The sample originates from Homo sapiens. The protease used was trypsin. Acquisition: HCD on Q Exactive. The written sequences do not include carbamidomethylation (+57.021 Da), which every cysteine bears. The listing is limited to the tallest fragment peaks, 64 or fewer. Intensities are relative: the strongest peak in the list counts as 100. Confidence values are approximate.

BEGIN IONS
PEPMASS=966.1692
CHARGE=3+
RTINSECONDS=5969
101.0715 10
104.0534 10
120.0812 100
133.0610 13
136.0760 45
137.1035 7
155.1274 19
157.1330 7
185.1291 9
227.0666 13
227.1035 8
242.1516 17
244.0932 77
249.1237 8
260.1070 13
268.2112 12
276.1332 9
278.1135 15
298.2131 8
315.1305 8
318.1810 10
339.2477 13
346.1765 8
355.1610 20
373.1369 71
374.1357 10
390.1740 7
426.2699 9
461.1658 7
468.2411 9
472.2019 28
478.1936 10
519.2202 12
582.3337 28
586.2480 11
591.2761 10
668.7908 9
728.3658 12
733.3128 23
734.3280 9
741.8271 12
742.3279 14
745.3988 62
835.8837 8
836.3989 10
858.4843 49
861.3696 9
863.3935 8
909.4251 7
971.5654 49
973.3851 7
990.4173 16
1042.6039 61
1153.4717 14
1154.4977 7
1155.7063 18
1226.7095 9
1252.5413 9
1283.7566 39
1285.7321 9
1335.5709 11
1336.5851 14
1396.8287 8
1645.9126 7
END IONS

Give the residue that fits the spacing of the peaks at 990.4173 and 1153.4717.
With a residue mass of 163.0633, tyrosine (Y) matches the gap of 163.0544.

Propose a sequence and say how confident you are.
DQEVNFQEYVTFLGALALIYNEALK[+8.0142]
Reliability: 0.99

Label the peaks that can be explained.
101.0715 [imm(Q)], 120.0812 [imm(F)], 136.0760 [imm(Y)], 155.1274 [y1], 157.1330 [int. AL-CO], 185.1291 [int. AL], 227.0666 [b2-NH3], 242.1516 [int. LGA], 244.0932 [b2], 249.1237 [int. TF], 268.2112 [y2], 276.1332 [int. FQ], 278.1135 [int. YN], 298.2131 [int. LAL], 315.1305 [int. NEA], 318.1810 [int. FLG], 339.2477 [y3], 373.1369 [b3], 390.1740 [int. NFQ], 472.2019 [b4], 478.1936 [int. YNEA], 519.2202 [int. NFQE], 582.3337 [y5], 586.2480 [b5], 728.3658 [y6-NH3], 733.3128 [b6], 745.3988 [y6], 858.4843 [y7], 861.3696 [b7], 971.5654 [y8], 973.3851 [b8-NH3], 990.4173 [b8], 1042.6039 [y9], 1153.4717 [b9], 1226.7095 [y11], 1252.5413 [b10], 1283.7566 [y12], 1335.5709 [b11-H2O], 1336.5851 [b11-NH3], 1396.8287 [y13]